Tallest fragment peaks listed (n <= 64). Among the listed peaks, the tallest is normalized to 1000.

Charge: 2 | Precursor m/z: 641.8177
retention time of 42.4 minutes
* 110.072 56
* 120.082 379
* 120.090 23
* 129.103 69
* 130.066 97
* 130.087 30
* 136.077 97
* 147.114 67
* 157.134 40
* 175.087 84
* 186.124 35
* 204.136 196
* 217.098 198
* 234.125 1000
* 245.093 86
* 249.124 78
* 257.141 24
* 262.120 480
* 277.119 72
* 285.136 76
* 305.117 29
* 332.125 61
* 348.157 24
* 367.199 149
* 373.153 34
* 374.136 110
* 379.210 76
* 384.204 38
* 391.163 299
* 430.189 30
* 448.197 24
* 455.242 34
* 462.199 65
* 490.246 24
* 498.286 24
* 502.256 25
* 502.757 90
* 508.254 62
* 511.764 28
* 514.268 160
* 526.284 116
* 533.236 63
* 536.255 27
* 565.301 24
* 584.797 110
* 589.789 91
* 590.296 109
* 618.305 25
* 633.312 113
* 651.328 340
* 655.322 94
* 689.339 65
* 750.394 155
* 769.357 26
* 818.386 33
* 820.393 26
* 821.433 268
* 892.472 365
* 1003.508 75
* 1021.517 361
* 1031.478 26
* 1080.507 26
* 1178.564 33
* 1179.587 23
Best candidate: NFEAAVHFYGK
Reliability: secure
Next best: none
Modifications: none | Elemental formula: C61H83N15O16 | Precursor mass error: +5.2 ppm | Matched intensity: 79% | From protein: Small glutamine-rich tetratricopeptide repeat-containing protein alpha (SGTA, O43765) | Taxon: Homo sapiens | Measured neutral mass: 1281.621 Da
Fragment annotation: 110.072 = imm(H), 120.082 = imm(F), 129.103 = y1-18, 130.087 = y1-17, 136.077 = imm(Y), 147.114 = y1, 186.124 = y2-18, 204.136 = y2, 234.125 = a2, 245.093 = b2-17, 249.124 = internal FE-28, 257.141 = internal HF-28, 262.120 = b2, 277.119 = internal FE, 285.136 = internal HF, 348.157 = internal FEA, 367.199 = y3, 373.153 = b3-18, 374.136 = b3-17, 379.210 = internal AAVH, 384.204 = internal VHF, 391.163 = b3, 448.197 = internal HFY, 455.242 = internal AVHF, 462.199 = b4, 502.256 = y9-18^2, 514.268 = y4, 533.236 = b5, 584.797 = y10^2, 633.312 = parent-17^2, 651.328 = y5, 750.394 = y6, 769.357 = b7, 821.433 = y7, 892.472 = y8, 1003.508 = y9-18, 1021.517 = y9

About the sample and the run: Sample origin: Homo sapiens. Fragmentation: HCD.